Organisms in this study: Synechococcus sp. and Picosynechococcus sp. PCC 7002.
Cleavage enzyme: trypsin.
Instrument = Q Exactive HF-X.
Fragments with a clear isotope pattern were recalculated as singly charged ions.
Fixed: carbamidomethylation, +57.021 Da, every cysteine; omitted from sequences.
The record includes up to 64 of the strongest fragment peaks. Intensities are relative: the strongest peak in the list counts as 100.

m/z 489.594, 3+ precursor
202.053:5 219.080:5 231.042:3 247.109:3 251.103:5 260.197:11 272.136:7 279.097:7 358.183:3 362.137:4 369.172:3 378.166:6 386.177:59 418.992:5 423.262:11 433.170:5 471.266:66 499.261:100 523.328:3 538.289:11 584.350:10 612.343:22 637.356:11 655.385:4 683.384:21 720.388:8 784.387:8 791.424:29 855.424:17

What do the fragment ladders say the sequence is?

Precursor at m/z 489.594 and 3+, hence neutral mass 1465.760 Da.

y ions read from the C-terminal end; the starting point is water plus a proton (19.018):
y2 260.197: +241.179 = a gap that fits K + L/I (order open)
y3 423.262: +163.065 = Y
y4 538.289: +115.027 = D
y5 637.356: +99.067 = V
y6 784.387: +147.031 = M(+15.99)
y7 855.424: +71.037 = A
Last y -> MH+ (whole peptide): 611.34 = a gap (residues unknown)

b ions: N-terminus first, starting mass one proton (1.007):
b2 272.136: +271.129 = a gap that fits D + R (order open)
b3 386.177: +114.041 = N
b4 499.261: +113.084 = L/I
b5 612.343: +113.082 = L/I
b6 683.384: +71.041 = A

What the steps support is <gap 271.129>NLLAM[+15.9949]VDY<gap 241.179>; they leave the rest open. Leu and Ile weigh the same, so both are written L.

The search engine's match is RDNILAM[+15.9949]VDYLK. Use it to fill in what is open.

- RD: calculated 271.128, observed 271.129
- LK: calculated 241.179, observed 241.179
The whole peptide comes to 1465.760 Da, against 1465.760 measured.

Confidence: 99%
Peak labels: 260.197 (y2) | 423.262 (y3) | 538.289 (y4) | 637.356 (y5) | 784.387 (y6) | 855.424 (y7) | 272.136 (b2) | 386.177 (b3) | 499.261 (b4) | 612.343 (b5) | 683.384 (b6) | 720.388 (y6-CH4SO) | 791.424 (y7-CH4SO) | 358.183 (a3) | 471.266 (a4) | 584.350 (a5) | 655.385 (a6) | 219.080 (internal-AM[+15.9949]) | 247.109 (internal-M[+15.9949]V) | 251.103 (internal-DY-CO) | 279.097 (internal-DY) | 362.137 (internal-M[+15.9949]VD) | 378.166 (internal-VDY)